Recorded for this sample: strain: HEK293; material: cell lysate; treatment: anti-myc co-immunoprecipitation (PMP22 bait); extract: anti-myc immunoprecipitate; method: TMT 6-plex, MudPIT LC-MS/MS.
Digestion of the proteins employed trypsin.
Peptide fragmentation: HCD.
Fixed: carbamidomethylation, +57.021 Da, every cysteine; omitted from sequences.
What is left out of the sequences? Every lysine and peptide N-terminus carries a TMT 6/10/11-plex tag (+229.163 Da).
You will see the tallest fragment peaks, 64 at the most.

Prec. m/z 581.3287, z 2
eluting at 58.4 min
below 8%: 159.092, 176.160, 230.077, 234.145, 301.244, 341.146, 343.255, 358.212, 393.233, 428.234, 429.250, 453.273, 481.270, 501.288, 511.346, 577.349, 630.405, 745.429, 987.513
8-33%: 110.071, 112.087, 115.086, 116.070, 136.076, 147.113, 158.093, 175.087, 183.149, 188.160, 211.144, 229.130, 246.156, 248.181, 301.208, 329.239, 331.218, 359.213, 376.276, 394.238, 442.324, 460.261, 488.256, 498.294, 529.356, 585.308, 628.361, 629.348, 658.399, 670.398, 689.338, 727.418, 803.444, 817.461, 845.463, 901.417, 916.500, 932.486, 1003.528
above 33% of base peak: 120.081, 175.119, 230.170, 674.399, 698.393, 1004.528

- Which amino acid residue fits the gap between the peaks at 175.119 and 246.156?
  The step is 71.037; alanine (A) has residue mass 71.037 and matches it.

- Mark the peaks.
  {"230.170": "intact tag", "175.119": "y1", "120.081": "immonium F", "698.393": "b4", "674.399": "y6", "488.256": "b2", "158.093": "y1-NH3", "359.213": "b1", "845.463": "b5", "803.444": "y7", "246.156": "y2", "670.398": "a4", "585.308": "b3", "112.087": "immonium R-NH3", "916.500": "b6", "331.218": "a1", "229.130": "y2-NH3", "817.461": "a5", "460.261": "a2", "429.250": "PLFA internal", "577.349": "y5", "358.212": "PLF internal"}

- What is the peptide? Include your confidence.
  EEPLFAAR
Conf.: 0.99

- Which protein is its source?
  Inositol 1,4,5-trisphosphate-gated calcium channel ITPR1 (ITPR1, Q14643), residues 2567 to 2574.

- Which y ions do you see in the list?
  y1, y2, y5, y6 and y7.